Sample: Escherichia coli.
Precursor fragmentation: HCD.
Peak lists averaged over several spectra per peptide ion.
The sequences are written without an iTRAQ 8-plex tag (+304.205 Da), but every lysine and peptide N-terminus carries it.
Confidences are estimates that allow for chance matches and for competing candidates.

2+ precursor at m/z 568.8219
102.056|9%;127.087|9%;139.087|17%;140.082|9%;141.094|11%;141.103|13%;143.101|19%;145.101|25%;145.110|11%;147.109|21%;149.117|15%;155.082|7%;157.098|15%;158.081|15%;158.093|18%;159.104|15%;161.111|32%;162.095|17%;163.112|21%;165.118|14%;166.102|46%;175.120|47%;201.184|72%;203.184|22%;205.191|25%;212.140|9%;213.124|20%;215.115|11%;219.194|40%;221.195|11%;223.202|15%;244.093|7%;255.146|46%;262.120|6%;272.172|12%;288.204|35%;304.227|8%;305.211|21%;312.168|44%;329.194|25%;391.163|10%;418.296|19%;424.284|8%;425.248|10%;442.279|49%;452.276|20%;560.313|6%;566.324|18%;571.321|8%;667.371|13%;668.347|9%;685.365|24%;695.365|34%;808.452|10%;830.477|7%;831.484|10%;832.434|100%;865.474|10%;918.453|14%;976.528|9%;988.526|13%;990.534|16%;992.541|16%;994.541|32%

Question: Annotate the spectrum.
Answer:
* 442.279 = y4
* 175.120 = y1
* 255.146 = y2-NH3
* 312.168 = y3-NH3
* 695.365 = b3
* 329.194 = y3
* 685.365 = y6
* 305.211 = tag ion
* 566.324 = b2
* 158.093 = y1-NH3
* 667.371 = a3
* 272.172 = y2
* 865.474 = b5
* 425.248 = y4-NH3
* 808.452 = b4
* 102.056 = imm(E)
* 571.321 = y5
* 424.284 = a1
* 560.313 = p-NH3(2+)

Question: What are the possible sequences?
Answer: FNELGPR
Posterior probability: 0.99
Alternative assignments: none found

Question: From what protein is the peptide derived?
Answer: Large ribosomal subunit protein bL17 (rplQ, P0AG44), residues 80 to 86.

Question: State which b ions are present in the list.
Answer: b2, b3, b4 and b5.

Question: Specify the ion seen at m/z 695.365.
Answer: m/z 695.365 represents b3, namely the first 3 residues (FNE), charge 1+.

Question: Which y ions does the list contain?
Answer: y1, y2, y3, y4, y5 and y6.